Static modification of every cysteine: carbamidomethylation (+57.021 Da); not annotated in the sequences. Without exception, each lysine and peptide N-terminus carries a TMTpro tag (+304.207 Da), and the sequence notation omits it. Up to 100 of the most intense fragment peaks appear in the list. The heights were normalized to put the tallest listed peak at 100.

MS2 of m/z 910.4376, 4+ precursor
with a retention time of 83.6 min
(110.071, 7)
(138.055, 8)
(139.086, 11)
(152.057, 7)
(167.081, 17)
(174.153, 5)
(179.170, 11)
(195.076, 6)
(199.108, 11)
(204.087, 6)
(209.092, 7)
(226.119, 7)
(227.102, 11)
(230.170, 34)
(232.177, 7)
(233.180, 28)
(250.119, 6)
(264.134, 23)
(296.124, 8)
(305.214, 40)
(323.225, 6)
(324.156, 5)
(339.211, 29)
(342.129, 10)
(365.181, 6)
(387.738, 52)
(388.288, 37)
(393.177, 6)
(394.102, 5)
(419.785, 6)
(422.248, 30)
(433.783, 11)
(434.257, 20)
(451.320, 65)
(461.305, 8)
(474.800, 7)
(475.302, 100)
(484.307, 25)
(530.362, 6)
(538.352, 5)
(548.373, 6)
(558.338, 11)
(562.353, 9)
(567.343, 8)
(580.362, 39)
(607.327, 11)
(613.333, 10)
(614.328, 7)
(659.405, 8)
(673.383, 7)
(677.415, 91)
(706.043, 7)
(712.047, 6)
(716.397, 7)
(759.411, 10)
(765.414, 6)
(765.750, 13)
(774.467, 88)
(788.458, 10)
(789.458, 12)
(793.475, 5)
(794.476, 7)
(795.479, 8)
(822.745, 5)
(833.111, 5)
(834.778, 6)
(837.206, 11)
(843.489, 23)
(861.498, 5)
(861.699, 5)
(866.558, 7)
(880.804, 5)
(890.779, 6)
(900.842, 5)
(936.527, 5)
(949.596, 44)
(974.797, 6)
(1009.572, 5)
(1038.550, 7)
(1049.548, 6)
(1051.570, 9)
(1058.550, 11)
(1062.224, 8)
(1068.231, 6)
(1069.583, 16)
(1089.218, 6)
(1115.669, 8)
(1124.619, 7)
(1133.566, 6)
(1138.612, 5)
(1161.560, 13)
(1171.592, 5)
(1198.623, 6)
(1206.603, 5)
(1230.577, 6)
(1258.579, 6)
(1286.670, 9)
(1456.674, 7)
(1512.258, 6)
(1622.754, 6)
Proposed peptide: EKT[Phospho]PS[Phospho]PKEEDEEPES[Phospho]PPEK 0.95
PTMs: phosphorylation on T3, phosphorylation on S5 and phosphorylation on S15
Molecular formula: C124[13C]28H247N26[15N]8O60P3
Monoisotopic mass: 3637.7237 Da
Error: -0.7 ppm
Share of listed intensity explained: 53%
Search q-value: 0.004
From protein: Nuclear ubiquitous casein and cyclin-dependent kinase substrate 1 (NUCKS1, Q9H1E3)
Species: Homo sapiens
Neutral mass: 3637.721 Da
Order not shown by the fragments: T3-K7, E8-S15
Annotation: 199.108 = int EP-CO, 209.092 = int EP-H2O, 227.102 = int EP, 305.214 = cleaved tag, 324.156 = int PPE, 339.211 = y3++, 387.738 = y4++, 394.102 = int PES[Phospho], 422.248 = y5-H3PO4++, 433.783 = b2++, 434.257 = b1+, 451.320 = y1+, 475.302 = b3-H3PO4++, 530.362 = int PK, 562.353 = y2-H2O+, 580.362 = y2+, 607.327 = b5-H3PO4++, 614.328 = b7+++, 659.405 = y3-H2O+, 677.415 = y3+, 774.467 = y4+, 843.489 = y5-H3PO4+, 866.558 = b2+, 936.527 = b8-H3PO4++, 949.596 = b3-H3PO4+, 1069.583 = y7-H3PO4+, 1198.623 = y8-H3PO4+

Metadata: The sample originates from Homo sapiens. Sample details: material: cortical organoids. Digestion protease: trypsin. Fragmentation by HCD; spectra measured on Orbitrap Fusion Lumos.